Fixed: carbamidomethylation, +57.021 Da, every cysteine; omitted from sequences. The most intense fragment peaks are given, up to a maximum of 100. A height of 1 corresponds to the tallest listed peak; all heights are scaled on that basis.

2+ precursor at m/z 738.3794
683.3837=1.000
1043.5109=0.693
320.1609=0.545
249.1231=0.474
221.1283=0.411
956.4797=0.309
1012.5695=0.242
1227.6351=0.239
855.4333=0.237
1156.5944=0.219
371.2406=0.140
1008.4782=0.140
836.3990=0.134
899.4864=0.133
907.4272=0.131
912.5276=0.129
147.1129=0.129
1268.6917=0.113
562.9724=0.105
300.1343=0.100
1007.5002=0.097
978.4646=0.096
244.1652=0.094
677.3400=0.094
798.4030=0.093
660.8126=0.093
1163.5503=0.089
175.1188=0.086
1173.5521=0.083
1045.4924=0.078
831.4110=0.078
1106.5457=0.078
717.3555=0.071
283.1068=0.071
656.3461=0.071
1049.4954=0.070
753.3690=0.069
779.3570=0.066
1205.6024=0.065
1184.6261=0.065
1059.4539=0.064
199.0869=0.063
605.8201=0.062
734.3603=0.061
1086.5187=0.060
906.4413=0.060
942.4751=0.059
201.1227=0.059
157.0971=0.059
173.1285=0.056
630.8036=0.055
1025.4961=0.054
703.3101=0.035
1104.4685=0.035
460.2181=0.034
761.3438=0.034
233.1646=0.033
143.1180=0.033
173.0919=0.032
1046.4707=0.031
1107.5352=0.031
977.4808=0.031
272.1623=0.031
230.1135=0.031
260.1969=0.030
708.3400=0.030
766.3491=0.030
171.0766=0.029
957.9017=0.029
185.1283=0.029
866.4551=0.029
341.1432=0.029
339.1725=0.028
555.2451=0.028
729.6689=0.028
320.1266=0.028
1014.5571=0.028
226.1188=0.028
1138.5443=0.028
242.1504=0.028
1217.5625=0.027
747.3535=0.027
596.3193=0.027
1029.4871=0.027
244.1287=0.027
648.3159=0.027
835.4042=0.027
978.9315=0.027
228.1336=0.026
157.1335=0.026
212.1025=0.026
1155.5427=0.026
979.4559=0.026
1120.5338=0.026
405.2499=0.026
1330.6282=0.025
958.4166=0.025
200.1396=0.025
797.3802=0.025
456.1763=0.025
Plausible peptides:
#1 TFALSTGDPSQPVR (0.99)
Chemical formula: C64H102N18O22
Calculated monoisotopic mass: 1474.7416 Da
Matched intensity: 51%
Cleavages seen: 9 of 13
Protein: Inosine triphosphate pyrophosphatase (ITPA, Q9BY32)
Protein's organism: Homo sapiens
Order not shown by the fragments: T1-F2, P9-Q11, P12-V13
Peak labels: y(6) 683.3837 | y(10) 1043.5109 | b(3) 320.1609 | b(2) 249.1231 | a(2) 221.1283 | y(9) 956.4797 | y(12) 1227.6351 | y(8) 855.4333 | y(11) 1156.5944 | y(3) 371.2406 | y(7) 798.4030 | y(1) 175.1188 | internal-LS 201.1227 | internal-LS-28 173.1285 | y(10)-18 1025.4961 | internal-ALS 272.1623 | internal-AL 185.1283 | internal-QP 226.1188 | internal-AL-28 157.1335

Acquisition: Sample species: Homo sapiens. Experimental condition: strain: NB4; material: cells; medium: RPMI-1640; method: label-free nanoLC-MS/MS, Q Exactive, Top10 HCD. Precursors were fragmented using HCD.